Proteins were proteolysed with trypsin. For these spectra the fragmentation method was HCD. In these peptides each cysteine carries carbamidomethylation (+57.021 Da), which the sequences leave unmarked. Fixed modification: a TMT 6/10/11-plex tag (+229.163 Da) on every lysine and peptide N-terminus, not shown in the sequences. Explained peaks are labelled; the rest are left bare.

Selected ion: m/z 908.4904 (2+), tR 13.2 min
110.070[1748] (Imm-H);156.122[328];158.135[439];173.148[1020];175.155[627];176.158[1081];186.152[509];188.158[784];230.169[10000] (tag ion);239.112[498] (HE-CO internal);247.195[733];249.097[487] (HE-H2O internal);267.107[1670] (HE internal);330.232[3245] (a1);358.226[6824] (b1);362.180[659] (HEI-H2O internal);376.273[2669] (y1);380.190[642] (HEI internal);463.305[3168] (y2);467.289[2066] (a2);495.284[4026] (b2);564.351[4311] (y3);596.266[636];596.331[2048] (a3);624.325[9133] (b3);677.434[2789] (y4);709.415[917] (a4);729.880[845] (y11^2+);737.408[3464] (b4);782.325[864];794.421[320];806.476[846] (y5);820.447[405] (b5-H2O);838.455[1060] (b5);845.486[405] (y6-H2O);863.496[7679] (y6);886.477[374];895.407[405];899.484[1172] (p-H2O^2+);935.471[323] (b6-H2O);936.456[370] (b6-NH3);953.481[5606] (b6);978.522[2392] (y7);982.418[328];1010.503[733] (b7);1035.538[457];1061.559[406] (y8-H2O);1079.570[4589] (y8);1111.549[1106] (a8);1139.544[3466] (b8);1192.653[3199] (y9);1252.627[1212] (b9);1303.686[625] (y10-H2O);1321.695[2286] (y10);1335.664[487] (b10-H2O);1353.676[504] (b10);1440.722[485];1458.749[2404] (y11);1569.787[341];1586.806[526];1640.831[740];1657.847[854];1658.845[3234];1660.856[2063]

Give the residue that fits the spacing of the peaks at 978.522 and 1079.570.
The observed gap, 101.048, agrees with the residue mass of threonine (T), 101.048.

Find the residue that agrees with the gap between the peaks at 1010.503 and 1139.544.
That is a gap of 129.041, so it matches glutamate (E) (residue mass 129.043).

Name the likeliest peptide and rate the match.
1) QHEITDGEITSK - 0.99

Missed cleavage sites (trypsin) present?
Missed sites: 0.